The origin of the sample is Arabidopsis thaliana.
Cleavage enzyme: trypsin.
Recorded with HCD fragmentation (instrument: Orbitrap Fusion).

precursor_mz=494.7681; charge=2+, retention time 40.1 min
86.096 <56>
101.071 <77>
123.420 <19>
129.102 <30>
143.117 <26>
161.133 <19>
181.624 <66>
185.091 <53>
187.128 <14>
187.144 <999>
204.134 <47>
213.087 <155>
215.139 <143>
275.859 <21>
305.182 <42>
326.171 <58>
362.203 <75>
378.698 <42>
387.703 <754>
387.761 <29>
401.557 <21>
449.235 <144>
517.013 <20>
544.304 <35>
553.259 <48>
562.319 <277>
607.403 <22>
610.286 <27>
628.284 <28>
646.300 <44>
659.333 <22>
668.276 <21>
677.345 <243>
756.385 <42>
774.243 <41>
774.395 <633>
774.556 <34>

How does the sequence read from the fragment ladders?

The precursor, m/z 494.7681 with charge state 2+, has neutral mass 987.522 Da.

y series, C-terminal end first, starting from the mass of water plus a proton (19.018):
y2 204.134: +185.116 = a gap that fits G + K (order open)
y3 305.182: +101.048 = T
y4 362.203: +57.021 = G
y5 449.235: +87.032 = S
y6 562.319: +113.084 = L/I
y7 677.345: +115.026 = D
y8 774.395: +97.050 = P
Between the last y ion and the whole peptide (MH+): 214.13 = a gap that fits L/I + T (order open)

Sequence with mass gaps: <214.13>PDLSGT<185.116>. L stands for leucine or isoleucine, which have the same mass.

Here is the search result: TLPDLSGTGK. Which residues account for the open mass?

The gap of 214.13 is TL, calculated 214.132.
The gap of 185.116 is GK, calculated 185.116.
Its calculated mass is 987.524 Da, and the precursor gives 987.522.

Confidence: 0.99
Fragment annotation:
187.144 → a2
387.703 → y8^2
774.395 → y8
562.319 → y6
677.345 → y7
213.087 → internal-PD
449.235 → y5
215.139 → b2
362.203 → y4
326.171 → internal-LPD
86.096 → immonium L/I
185.091 → internal-PD-CO
204.134 → y2
305.182 → y3
378.698 → y8-H2O^2
756.385 → y8-H2O
544.304 → y6-H2O
129.102 → y1-H2O
659.333 → y7-H2O